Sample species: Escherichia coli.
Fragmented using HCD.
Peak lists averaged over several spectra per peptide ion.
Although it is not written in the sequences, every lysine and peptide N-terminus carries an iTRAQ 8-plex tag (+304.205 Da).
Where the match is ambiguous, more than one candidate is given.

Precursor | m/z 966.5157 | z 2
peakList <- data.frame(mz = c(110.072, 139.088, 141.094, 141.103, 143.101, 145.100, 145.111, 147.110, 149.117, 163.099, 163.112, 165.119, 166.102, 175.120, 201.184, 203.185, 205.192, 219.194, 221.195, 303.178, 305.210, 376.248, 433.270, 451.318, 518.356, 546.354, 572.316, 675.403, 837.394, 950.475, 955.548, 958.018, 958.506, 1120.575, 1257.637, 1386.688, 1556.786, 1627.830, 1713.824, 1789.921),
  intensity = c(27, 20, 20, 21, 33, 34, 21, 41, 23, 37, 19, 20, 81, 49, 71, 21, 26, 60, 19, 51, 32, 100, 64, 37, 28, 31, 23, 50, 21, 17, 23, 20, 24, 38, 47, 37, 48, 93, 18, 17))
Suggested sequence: AGIEHGLLYNQEQR
Reliability: high, 99%
Not ruled out: nothing close
Mods: only the fixed ones
Chemical formula: C77[13C]7H134N25[15N]O26
Calculated mass: 1931.0168 Da
Source protein: Histidine--tRNA ligase (hisS, P60906)
Residues: 91-104
Species: Escherichia coli
Order not shown by the fragments: G6-L7, Y9-E12
Fragment assignments:
175.120 y1
303.178 y2
837.394 y6
950.475 y7
1120.575 y9
1257.637 y10
1386.688 y11
1556.786 y13
376.248 b1
433.270 b2
546.354 b3
675.403 b4
518.356 a3
958.018 precursor-NH3++
110.072 Imm-H
305.210 cleaved tag
958.506 precursor-NH3++ 13C